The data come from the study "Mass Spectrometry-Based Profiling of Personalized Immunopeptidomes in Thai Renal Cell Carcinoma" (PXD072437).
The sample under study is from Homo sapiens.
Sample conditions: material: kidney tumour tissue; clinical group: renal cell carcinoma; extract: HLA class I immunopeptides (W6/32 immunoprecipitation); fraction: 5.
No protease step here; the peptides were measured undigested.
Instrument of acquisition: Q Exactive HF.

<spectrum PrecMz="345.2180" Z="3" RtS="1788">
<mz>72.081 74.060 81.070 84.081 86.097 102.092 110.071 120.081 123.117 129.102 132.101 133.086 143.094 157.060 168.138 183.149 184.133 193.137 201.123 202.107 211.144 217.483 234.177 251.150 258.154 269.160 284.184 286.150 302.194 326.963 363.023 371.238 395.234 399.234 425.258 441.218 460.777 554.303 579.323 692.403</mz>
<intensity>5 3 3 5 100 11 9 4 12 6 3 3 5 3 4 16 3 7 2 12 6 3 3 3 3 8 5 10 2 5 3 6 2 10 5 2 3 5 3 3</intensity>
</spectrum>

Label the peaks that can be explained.
132.10 → y1 +I
269.16 → y2 +H
460.78 → y8^2+
211.14 → b2 +LP
251.15 → y2-H2O
692.40 → y6-H2O
183.15 → a2
84.08 → immonium K-NH3
86.10 → immonium L/I
110.07 → immonium H

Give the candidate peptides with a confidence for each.
#1 LPLEKAIHI | 95%

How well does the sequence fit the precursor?
Error -1.0 ppm vs. calculated m/z 345.2183.

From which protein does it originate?
Transmembrane protein 17 (TMEM17, Q86X19), residues 137 to 145.

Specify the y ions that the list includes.
y1, y2 and y8.